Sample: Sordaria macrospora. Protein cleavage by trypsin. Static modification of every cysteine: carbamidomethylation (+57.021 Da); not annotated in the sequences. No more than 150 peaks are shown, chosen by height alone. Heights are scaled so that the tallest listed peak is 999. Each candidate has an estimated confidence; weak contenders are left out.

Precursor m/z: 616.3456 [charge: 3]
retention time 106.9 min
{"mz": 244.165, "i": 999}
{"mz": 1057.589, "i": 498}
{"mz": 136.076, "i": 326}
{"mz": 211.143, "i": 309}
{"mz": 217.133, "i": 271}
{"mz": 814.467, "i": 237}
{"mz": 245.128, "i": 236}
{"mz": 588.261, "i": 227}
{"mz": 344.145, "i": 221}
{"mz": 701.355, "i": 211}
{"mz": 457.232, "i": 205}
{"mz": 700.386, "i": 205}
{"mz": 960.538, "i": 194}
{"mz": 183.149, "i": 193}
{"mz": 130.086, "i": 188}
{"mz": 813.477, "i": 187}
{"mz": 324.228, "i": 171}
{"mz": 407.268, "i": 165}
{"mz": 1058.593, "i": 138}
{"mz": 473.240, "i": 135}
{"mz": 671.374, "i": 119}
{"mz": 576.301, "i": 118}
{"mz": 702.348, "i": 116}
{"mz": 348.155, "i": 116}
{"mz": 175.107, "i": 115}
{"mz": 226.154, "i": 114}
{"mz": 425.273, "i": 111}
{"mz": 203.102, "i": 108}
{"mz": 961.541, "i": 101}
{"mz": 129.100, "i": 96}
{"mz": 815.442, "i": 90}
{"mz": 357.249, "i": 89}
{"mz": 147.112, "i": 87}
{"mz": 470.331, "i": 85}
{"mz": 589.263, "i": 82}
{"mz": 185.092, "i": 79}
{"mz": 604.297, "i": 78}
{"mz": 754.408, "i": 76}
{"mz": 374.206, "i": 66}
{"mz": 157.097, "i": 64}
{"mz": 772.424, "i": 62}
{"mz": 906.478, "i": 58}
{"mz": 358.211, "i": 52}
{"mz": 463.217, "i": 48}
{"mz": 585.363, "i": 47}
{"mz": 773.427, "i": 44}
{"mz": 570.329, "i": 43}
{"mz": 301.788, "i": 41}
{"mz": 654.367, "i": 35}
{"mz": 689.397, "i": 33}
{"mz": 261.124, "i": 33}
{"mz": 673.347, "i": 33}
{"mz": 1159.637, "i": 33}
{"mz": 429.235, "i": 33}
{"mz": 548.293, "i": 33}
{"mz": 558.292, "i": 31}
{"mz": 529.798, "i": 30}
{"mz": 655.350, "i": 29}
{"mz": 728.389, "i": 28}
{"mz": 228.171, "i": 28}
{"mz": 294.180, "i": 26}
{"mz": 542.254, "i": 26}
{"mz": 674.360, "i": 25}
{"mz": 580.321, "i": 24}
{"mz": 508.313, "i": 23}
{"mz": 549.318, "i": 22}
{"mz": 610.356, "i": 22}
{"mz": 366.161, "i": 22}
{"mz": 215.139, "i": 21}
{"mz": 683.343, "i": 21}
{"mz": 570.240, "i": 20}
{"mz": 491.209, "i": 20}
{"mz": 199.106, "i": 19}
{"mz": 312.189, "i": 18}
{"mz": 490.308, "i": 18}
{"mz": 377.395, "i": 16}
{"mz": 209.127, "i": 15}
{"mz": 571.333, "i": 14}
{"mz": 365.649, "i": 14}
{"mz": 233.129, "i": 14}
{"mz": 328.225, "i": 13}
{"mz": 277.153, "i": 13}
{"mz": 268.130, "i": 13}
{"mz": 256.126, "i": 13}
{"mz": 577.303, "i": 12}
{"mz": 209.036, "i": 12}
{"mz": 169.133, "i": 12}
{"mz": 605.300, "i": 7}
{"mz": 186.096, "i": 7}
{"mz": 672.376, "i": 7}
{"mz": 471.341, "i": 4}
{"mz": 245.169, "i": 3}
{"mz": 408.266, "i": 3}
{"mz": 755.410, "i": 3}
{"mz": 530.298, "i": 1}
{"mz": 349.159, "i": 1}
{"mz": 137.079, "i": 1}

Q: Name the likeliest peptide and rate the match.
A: TTYPLLTPFIDDIIPK (confidence 99%)

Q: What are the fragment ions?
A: 147.112 is y1, 244.165 is y2, 357.249 is y3, 470.331 is y4, 585.363 is y5, 700.386 is y6, 813.477 is y7, 960.538 is y8, 1057.589 is y9, 203.102 is b2, 366.161 is b3, 463.217 is b4, 576.301 is b5, 129.100 is y1-H2O, 130.086 is y1-NH3, 226.154 is y2-H2O, 185.092 is b2-H2O, 348.155 is b3-H2O, 558.292 is b5-H2O, 671.374 is b6-H2O, 772.424 is b7-H2O, 175.107 is a2, 183.149 is int(PL-CO), 199.106 is int(TP), 211.143 is int(PL), 215.139 is int(LT), 217.133 is int(PF-CO), 233.129 is int(YP-CO), 245.128 is int(PF), 261.124 is int(YP), 294.180 is int(LTP-H2O), 312.189 is int(LTP), 324.228 is int(PLL), 328.225 is int(LLT), 344.145 is int(IDD), 358.211 is int(PFI), 374.206 is int(YPL), 425.273 is int(PLLT), 473.240 is int(PFID), 491.209 is int(FIDD), 588.261 is int(PFIDD), 136.076 is imm. Y, 137.079 is imm. Y 13C, 186.096 is b2-H2O 13C, 245.169 is y2 13C, 349.159 is b3-H2O 13C, 577.303 is b5 13C, 589.263 is int(PFIDD) 13C, 672.376 is b6-H2O 13C, 773.427 is b7-H2O 13C, 961.541 is y8 13C, 1058.593 is y9 13C

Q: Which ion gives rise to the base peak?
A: The ion at m/z 244.165 is y2, corresponding to the last 2 residues (PK), charge 1+.

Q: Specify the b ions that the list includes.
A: b2, b3, b4 and b5.

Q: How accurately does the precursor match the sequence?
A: We calculate m/z 616.3449, so the error is +1.2 ppm.

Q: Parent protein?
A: Translation machinery-associated protein 20 (SMACR_03761, A0A8S8ZH57), residues 28 to 43.